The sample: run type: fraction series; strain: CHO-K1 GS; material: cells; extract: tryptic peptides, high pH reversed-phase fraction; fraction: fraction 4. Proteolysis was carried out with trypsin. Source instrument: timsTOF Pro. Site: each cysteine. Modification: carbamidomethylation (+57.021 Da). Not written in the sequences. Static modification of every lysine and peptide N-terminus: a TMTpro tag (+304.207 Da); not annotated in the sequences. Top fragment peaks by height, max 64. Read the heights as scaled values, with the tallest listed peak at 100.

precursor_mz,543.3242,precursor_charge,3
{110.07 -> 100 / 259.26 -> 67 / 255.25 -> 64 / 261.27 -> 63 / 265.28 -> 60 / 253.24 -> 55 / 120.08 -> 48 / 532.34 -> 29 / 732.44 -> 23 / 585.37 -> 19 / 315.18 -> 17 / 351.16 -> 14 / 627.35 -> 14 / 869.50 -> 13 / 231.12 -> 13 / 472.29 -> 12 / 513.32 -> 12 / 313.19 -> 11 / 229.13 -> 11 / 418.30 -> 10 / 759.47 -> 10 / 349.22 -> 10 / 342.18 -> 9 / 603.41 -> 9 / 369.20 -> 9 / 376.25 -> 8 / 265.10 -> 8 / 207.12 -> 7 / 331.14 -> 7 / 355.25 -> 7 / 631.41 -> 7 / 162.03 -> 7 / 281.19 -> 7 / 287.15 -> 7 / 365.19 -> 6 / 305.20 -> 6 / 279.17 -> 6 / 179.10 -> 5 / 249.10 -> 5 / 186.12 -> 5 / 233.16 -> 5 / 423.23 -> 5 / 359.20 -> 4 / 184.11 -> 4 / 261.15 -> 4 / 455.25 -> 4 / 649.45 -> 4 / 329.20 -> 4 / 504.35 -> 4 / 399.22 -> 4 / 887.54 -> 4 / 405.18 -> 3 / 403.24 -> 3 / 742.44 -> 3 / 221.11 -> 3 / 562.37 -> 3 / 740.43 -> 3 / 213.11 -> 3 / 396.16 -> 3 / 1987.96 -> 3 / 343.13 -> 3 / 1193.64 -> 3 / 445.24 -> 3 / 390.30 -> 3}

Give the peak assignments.
mz,ion
359.20,y3
472.29,y4
585.37,y5
732.44,y6
869.50,y7
418.30,b1
532.34,b2
631.41,b3
759.47,b4
342.18,y3-NH3
1193.64,y10-NH3
742.44,b4-NH3
390.30,a1
504.35,a2
603.41,a3
110.07,Imm-H
120.08,Imm-F

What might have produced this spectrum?
* LNVQHFILPSR, almost certain

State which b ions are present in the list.
b1, b2, b3 and b4.

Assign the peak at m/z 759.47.
mz=759.47; ion=b4; description=the first 4 residues (LNVQ), charge 1+